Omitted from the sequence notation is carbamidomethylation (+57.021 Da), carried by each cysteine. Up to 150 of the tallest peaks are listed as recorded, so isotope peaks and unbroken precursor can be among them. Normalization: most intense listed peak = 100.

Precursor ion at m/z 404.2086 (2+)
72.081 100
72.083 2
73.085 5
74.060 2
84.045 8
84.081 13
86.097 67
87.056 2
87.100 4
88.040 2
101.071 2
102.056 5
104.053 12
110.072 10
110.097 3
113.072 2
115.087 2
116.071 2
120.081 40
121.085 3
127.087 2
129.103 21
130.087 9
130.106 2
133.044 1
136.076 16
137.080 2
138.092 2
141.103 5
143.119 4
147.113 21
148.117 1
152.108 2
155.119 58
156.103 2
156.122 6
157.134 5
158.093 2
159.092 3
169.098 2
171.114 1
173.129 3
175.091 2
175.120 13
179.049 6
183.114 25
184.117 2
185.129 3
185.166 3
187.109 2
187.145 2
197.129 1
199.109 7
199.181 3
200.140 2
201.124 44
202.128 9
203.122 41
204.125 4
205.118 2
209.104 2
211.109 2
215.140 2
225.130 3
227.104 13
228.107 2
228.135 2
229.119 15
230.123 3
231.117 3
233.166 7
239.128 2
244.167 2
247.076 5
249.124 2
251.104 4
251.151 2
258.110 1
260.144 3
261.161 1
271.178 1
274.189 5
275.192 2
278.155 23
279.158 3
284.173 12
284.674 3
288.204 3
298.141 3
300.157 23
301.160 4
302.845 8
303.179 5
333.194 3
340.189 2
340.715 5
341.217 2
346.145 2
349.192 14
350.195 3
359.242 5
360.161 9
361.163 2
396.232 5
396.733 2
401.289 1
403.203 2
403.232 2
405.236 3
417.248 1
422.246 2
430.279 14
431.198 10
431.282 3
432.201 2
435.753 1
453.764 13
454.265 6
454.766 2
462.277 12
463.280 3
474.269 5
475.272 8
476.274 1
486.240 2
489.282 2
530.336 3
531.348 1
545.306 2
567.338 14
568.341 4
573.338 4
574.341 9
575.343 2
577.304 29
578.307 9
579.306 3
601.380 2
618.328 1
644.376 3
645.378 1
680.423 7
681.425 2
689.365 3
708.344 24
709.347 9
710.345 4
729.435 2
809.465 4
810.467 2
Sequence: VMDLAMK
Conf.: confident
Modified residues: none
Formula: C34H62N8O10S2
Theoretical neutral mass: 806.4030 Da
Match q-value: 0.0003
Observed mass: 806.403 Da
Marked peaks:
y(1)	147.11
y(2)	278.16
y(3)	349.19
y(4)	462.28
y(5)	577.30
y(6)	708.34
b(2)	231.12
b(3)	346.15
y(1)-H2O	129.10
y(1)-NH3	130.09
y(2)-H2O	260.14
a(2)	203.12
int. DLA	300.16
int. MDL	360.16
int. MDLA	431.20
imm. V	72.08
imm. K-NH3	84.08
imm. L/I	86.10
imm. D	88.04
imm. M	104.05
imm. V isotope	73.09
imm. L/I isotope	87.10
y(1)-H2O isotope	130.11
y(1) isotope	148.12
a(2) isotope	204.13
y(2) isotope	279.16
int. DLA isotope	301.16
y(3) isotope	350.20
int. MDL isotope	361.16
int. MDLA isotope	432.20
y(4) isotope	463.28
y(5) isotope	578.31
y(5) 2nd isotope	579.31
y(6) isotope	709.35
y(6) 2nd isotope	710.35

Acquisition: The sample: organism: mouse cecal microbiota; treatment: 100% U-13C glucose labelling; medium: deoxygenated M9 medium with 0.3 g/L sodium thioglycolate; setting: anaerobic incubation. Cleavage enzyme: trypsin. Peptides were fragmented with HCD and the spectra were recorded on Orbitrap Fusion Lumos.